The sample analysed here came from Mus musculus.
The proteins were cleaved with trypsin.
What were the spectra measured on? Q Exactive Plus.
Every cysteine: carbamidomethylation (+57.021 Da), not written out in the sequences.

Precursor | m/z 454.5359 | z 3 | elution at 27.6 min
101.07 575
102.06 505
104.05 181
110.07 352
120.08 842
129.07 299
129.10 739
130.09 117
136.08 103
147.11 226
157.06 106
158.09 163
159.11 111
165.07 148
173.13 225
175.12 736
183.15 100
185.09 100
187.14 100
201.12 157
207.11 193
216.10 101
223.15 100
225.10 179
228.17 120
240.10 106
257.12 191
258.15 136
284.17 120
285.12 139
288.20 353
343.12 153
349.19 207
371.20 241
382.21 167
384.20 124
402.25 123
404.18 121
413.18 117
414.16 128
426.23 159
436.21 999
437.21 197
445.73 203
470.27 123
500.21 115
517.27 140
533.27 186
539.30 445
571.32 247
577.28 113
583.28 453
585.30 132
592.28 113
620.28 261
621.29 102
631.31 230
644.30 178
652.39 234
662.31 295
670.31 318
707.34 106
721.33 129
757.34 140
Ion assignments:
101.07	a1
120.08	Imm-F
158.09	y1-NH3
175.12	y1
216.10	b2
285.12	b3-H2O
343.12	b4-NH3
349.19	y3
413.18	b5-H2O
414.16	b5-NH3
436.21	y4
500.21	b6-H2O
583.28	y5
670.31	y6
757.34	y7
Peptide matches:
#1 QSSGASSSSFSSSR, probability 99%
PTMs: none
Monoisotopic mass: 1360.5855 Da
Error: +0.3 ppm
Matched intensity: 35%
Species: Mus musculus